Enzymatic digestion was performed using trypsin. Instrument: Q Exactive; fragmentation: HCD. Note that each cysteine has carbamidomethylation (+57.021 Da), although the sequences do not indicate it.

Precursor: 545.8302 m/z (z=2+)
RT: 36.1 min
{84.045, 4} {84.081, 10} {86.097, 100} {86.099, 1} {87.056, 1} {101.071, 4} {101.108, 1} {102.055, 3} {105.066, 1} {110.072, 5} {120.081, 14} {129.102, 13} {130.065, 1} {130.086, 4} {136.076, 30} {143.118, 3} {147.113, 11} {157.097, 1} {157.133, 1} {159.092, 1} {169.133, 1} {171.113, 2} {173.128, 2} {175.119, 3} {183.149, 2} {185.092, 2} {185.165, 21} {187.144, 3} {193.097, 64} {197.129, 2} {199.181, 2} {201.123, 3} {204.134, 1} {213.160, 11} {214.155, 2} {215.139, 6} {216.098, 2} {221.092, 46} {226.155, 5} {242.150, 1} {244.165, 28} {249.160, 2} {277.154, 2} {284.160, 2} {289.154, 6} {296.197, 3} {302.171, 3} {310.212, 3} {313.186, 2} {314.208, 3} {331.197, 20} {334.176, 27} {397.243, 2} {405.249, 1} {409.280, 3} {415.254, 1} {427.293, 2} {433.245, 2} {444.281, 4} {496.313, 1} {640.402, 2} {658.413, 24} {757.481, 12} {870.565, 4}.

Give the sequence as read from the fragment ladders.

The precursor appears at m/z 545.8302 with charge 2+; its neutral mass is 1089.646 Da.

y series read C-terminus first; origin at water plus a proton (19.018):
y1 147.113: +128.095 = K
y2 244.165: +97.052 = P
y3 331.197: +87.032 = S
y4 444.281: +113.084 = L/I
y6 658.413: +214.132 = perhaps L/I + T (order unknown)
y7 757.481: +99.068 = V
y8 870.565: +113.084 = L/I
MH+ minus the last y ion: 220.09 = perhaps G + Y (order unknown)

We read the b series from the N-terminus, starting from a proton (1.007):
b2 221.092: +220.085 = perhaps G + Y (order unknown)
b3 334.176: +113.084 = L/I
b4 433.245: +99.069 = V

Reading, N- to C-terminus: [220.085]LV[214.132]LSPK (unresolved stretches are given as masses). L is written for L/I.

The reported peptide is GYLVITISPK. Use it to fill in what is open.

Gap 220.085 -> GY (220.085)
Gap 214.132 -> IT (214.132)
Whole peptide: calculated 1089.643 Da, measured 1089.646.

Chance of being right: 99%
Fragment ions:
| m/z | ion |
|---|---|
| 86.097 | imm L/I |
| 193.097 | a2 |
| 221.092 | b2 |
| 136.076 | imm Y |
| 244.165 | y2 |
| 334.176 | b3 |
| 658.413 | y6 |
| 185.165 | int. LV-CO |
| 331.197 | y3 |
| 129.102 | y1-H2O |
| 757.481 | y7 |
| 213.160 | int. LV |
| 147.113 | y1 |
| 84.081 | imm K-NH3 |
| 215.139 | int. IT |
| 226.155 | y2-H2O |
| 130.086 | y1-NH3 |
| 870.565 | y8 |
| 444.281 | y4 |
| 201.123 | int. IS |
| 187.144 | int. IT-CO |
| 302.171 | int. TIS |
| 296.197 | int. VIT-H2O |
| 314.208 | int. VIT |
| 249.160 | int. YL-CO |
| 313.186 | y3-H2O |
| 197.129 | int. IT-H2O |
| 185.092 | int. SP |
| 433.245 | b4 |
| 427.293 | int. LVIT |
| 277.154 | int. YL |
| 173.128 | int. IS-CO |
| 640.402 | y6-H2O |
| 284.160 | int. TIS-H2O |
| 405.249 | a4 |
| 415.254 | int. ITIS |
| 157.097 | int. SP-CO |
| 101.108 | imm K |